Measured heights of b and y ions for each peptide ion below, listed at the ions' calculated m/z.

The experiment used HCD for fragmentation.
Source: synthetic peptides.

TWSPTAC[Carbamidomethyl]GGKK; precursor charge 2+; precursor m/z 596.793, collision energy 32
147.1128 | 7 <y1>
288.1343 | 51 <b2>
332.2292 | 1 <y3>
361.1867 | 1 <y7(2+)>
375.1663 | 9 <b3>
389.2507 | 6 <y4>
409.7131 | 19 <y8(2+)>
453.2291 | 16 <y9(2+)>
546.2687 | 3 <y10(2+)>
549.2814 | 9 <y5>
573.2667 | 1 <b5>
620.3185 | 9 <y6>
721.3661 | 10 <y7>
818.4189 | 73 <y8>
905.4509 | 100 <y9>

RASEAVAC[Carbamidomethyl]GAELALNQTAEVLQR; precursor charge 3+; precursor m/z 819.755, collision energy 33
175.1190 | 72 <y1>
303.1775 | 23 <y2>
343.1850 | 14 <b7(2+)>
416.2616 | 46 <y3>
444.2201 | 12 <b4>
451.7111 | 37 <b9(2+)>
487.2296 | 33 <b10(2+)>
515.2573 | 16 <b5>
515.3300 | 44 <y4>
551.7509 | 50 <b11(2+)>
586.3251 | 13 <y10(2+)>
608.2930 | 32 <b12(2+)>
614.3256 | 56 <b6>
644.3726 | 28 <y5>
685.3628 | 50 <b7>
715.4097 | 55 <y6>
757.3750 | 16 <b15(2+)>
816.4574 | 67 <y7>
845.3934 | 33 <b8>
902.4149 | 33 <b9>
944.5160 | 53 <y8>
973.4520 | 45 <b10>
1058.5588 | 90 <y9>
1102.4946 | 100 <b11>
1171.6429 | 33 <y10>
1215.5786 | 17 <b12>
1242.6801 | 29 <y11>
1286.6157 | 43 <b13>
1355.7642 | 16 <y12>
1399.6998 | 14 <b14>

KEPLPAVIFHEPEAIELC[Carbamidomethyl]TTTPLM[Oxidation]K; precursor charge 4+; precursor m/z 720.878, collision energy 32
147.1128 | 12 <y1>
252.6461 | 2 <y4(2+)>
258.1448 | 10 <b2>
294.1482 | 18 <y2>
407.2323 | 4 <y3>
468.2816 | 16 <b4>
484.2330 | 5 <y8(2+)>
504.2850 | 63 <y4>
520.2803 | 3 <b14(3+)>
540.7750 | 2 <y9(2+)>
566.8293 | 3 <b10(2+)>
605.3327 | 25 <y5>
631.3506 | 13 <b11(2+)>
636.3715 | 2 <b6>
678.3288 | 4 <y17(3+)>
679.8770 | 2 <b12(2+)>
706.3804 | 31 <y6>
735.4399 | 5 <b7>
744.3983 | 31 <b13(2+)>
779.9169 | 100 <b14(2+)>
807.4280 | 42 <y7>
836.4589 | 53 <b15(2+)>
848.5240 | 4 <b8>
900.9802 | 74 <b16(2+)>
957.5222 | 15 <b17(2+)>
967.4587 | 28 <y8>
995.5924 | 5 <b9>
1037.5375 | 5 <b18(2+)>
1080.5427 | 8 <y9>
1132.6514 | 4 <b10>
1261.6940 | 13 <b11>

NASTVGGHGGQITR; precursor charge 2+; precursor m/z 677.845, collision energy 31
175.1190 | 18 <y1>
186.0873 | 40 <b2>
374.1670 | 12 <b4>
441.7307 | 10 <y9(2+)>
491.2649 | 14 <y10(2+)>
541.7887 | 27 <y11(2+)>
585.3047 | 48 <y12(2+)>
620.8233 | 12 <y13(2+)>
631.3522 | 37 <y6>
768.4111 | 18 <y7>
825.4326 | 26 <y8>
882.4540 | 100 <y9>
981.5225 | 29 <y10>
1082.5702 | 20 <y11>
1169.6022 | 29 <y12>

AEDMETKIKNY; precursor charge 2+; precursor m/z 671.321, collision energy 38
182.0812 | 20 <y1>
201.0870 | 56 <b2>
296.1241 | 15 <y2>
316.1139 | 100 <b3>
383.7265 | 2 <y6(2+)>
424.2191 | 28 <y3>
447.1544 | 5 <b4>
537.3031 | 8 <y4>
571.2816 | 2 <y9(2+)>
576.1970 | 5 <b5>
665.3981 | 11 <y5>
677.2447 | 4 <b6>
766.4457 | 13 <y6>
895.4883 | 7 <y7>
918.4237 | 7 <b8>
1026.5288 | 4 <y8>
1141.5558 | 6 <y9>

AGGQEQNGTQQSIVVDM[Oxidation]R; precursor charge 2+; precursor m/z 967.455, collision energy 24
175.1190 | 9 <y1>
314.1459 | 7 <b4>
322.1544 | 43 <y2>
437.1813 | 100 <y3>
443.1885 | 13 <b5>
536.2497 | 90 <y4>
571.2471 | 18 <b6>
635.3181 | 94 <y5>
685.2900 | 17 <b7>
742.3115 | 3 <b8>
746.3646 | 2 <y13(2+)>
748.4022 | 15 <y6>
810.8859 | 10 <y14(2+)>
835.4342 | 37 <y7>
843.3591 | 9 <b9>
874.9152 | 2 <y15(2+)>
903.4260 | 17 <y16(2+)>
931.9367 | 3 <y17(2+)>
963.4928 | 30 <y8>
971.4177 | 16 <b10>
1091.5514 | 19 <y9>
1099.4763 | 19 <b11>
1186.5083 | 8 <b12>
1192.5990 | 8 <y10>
1249.6205 | 27 <y11>
1299.5924 | 26 <b13>
1363.6635 | 21 <y12>
1398.6608 | 28 <b14>
1491.7220 | 7 <y13>
1497.7292 | 26 <b15>
1612.7561 | 6 <b16>

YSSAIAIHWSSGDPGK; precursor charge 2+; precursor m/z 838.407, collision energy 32
147.1128 | 14 <y1>
204.1343 | 13 <y2>
251.1026 | 5 <b2>
301.1870 | 100 <y3>
338.1347 | 3 <b3>
409.1718 | 8 <b4>
416.2140 | 2 <y4>
473.2354 | 2 <y5>
485.7225 | 3 <y9(2+)>
522.2559 | 4 <b5>
542.2645 | 1 <y10(2+)>
560.2675 | 4 <y6>
577.7831 | 2 <y11(2+)>
593.2930 | 8 <b6>
634.3251 | 7 <y12(2+)>
647.2995 | 12 <y7>
669.8437 | 2 <y13(2+)>
706.3770 | 3 <b7>
713.3597 | 3 <y14(2+)>
756.8757 | 4 <y15(2+)>
833.3788 | 17 <y8>
843.4359 | 12 <b8>
970.4377 | 23 <y9>
1029.5153 | 5 <b9>
1083.5217 | 10 <y10>
1116.5472 | 2 <b10>
1154.5588 | 18 <y11>
1203.5793 | 5 <b11>
1267.6429 | 5 <y12>
1338.6801 | 1 <y13>
1375.6277 | 21 <b13>
1425.7122 | 2 <y14>
1512.7441 | 1 <y15>
1529.7019 | 2 <b15>

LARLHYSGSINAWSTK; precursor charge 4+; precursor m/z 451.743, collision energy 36
147.1128 | 51 <y1>
185.1284 | 3 <b2>
248.1605 | 38 <y2>
296.1899 | 29 <b5(2+)>
329.1786 | 8 <b9(3+)>
335.1925 | 98 <y3>
341.2296 | 15 <b3>
377.7216 | 27 <b6(2+)>
421.2376 | 35 <b7(2+)>
449.7483 | 55 <b8(2+)>
454.3136 | 8 <b4>
493.2643 | 65 <b9(2+)>
521.2719 | 41 <y4>
591.3726 | 100 <b5>
592.3090 | 19 <y5>
606.8278 | 7 <b11(2+)>
642.3464 | 2 <b12(2+)>
706.3519 | 12 <y6>
754.4359 | 13 <b6>
898.4894 | 7 <b8>
985.5214 | 18 <b9>

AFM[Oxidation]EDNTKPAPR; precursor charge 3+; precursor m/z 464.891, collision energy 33
175.1190 | 3 <y1>
219.1128 | 9 <b2>
220.6344 | 7 <y4(2+)>
272.1717 | 8 <y2>
284.6819 | 1 <y5(2+)>
335.2057 | 1 <y6(2+)>
343.2088 | 5 <y3>
366.1482 | 2 <b3>
392.2272 | 5 <y7(2+)>
440.2616 | 100 <y4>
449.7407 | 9 <y8(2+)>
495.1908 | 1 <b4>
514.2620 | 16 <y9(2+)>
568.3566 | 9 <y5>
587.7797 | 33 <y10(2+)>
610.2177 | 1 <b5>
661.3139 | 3 <y11(2+)>
669.4042 | 6 <y6>
783.4471 | 5 <y7>
898.4741 | 7 <y8>
1027.5167 | 2 <y9>

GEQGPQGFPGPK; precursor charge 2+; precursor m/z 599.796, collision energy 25
147.1128 | 1 <y1>
187.0713 | 24 <b2>
244.1656 | 4 <y2>
301.1870 | 5 <y3>
315.1299 | 27 <b3>
372.1514 | 27 <b4>
398.2398 | 54 <y4>
414.2242 | 23 <y8(2+)>
442.7349 | 8 <y9(2+)>
469.2041 | 1 <b5>
506.7642 | 86 <y10(2+)>
545.3082 | 9 <y5>
571.2855 | 3 <y11(2+)>
597.2627 | 9 <b6>
602.3297 | 41 <y6>
654.2842 | 3 <b7>
730.3882 | 4 <y7>
801.3526 | 15 <b8>
827.4410 | 59 <y8>
884.4625 | 100 <y9>
898.4053 | 1 <b9>
955.4268 | 2 <b10>
1012.5211 | 10 <y10>

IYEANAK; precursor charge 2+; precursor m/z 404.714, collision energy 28
147.1128 | 17 <y1>
218.1499 | 13 <y2>
277.1547 | 13 <b2>
332.1928 | 9 <y3>
348.1716 | 3 <y6(2+)>
403.2299 | 18 <y4>
532.2725 | 87 <y5>
695.3359 | 100 <y6>